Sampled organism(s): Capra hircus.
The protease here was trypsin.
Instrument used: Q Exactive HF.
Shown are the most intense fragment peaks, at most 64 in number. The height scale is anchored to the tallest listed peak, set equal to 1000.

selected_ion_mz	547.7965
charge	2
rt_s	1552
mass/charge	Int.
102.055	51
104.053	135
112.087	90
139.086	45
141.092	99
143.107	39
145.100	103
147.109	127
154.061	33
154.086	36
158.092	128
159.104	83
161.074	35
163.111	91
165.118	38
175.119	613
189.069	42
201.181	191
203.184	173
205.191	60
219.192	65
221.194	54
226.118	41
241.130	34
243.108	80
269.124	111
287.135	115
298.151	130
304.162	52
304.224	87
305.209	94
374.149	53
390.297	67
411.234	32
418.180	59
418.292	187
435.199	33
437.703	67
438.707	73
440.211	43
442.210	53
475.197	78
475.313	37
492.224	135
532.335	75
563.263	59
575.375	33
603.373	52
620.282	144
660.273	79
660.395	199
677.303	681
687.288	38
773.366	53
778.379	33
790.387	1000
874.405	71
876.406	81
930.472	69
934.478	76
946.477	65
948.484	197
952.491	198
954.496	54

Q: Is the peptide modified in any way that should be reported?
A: Yes; an iTRAQ 8-plex tag on the N-terminus.

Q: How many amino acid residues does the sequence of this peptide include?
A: 8 residues.

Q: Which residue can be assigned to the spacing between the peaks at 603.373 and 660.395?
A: The peaks are 57.022 apart, matching glycine (G) with residue mass 57.021.

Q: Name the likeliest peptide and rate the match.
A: (itraq8)-IGGAGMER, very high

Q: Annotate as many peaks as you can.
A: 102.055 is Imm-E, 104.053 is Imm-M, 112.087 is Imm-R-NH3, 158.092 is y1-NH3, 161.074 is int GM-CO, 175.119 is y1, 189.069 is int GM, 243.108 is int GGAG, 287.135 is y2-NH3, 304.162 is y2, 390.297 is a1, 418.180 is y3-NH3, 418.292 is b1, 435.199 is y3, 475.197 is y4-NH3, 475.313 is b2, 492.224 is y4, 532.335 is b3, 563.263 is y5, 603.373 is b4, 620.282 is y6, 660.273 is y7-NH3, 660.395 is b5, 677.303 is y7

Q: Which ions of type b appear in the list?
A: b1, b2, b3, b4 and b5.

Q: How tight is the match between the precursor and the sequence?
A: Error -6.6 ppm vs. calculated m/z 547.8001.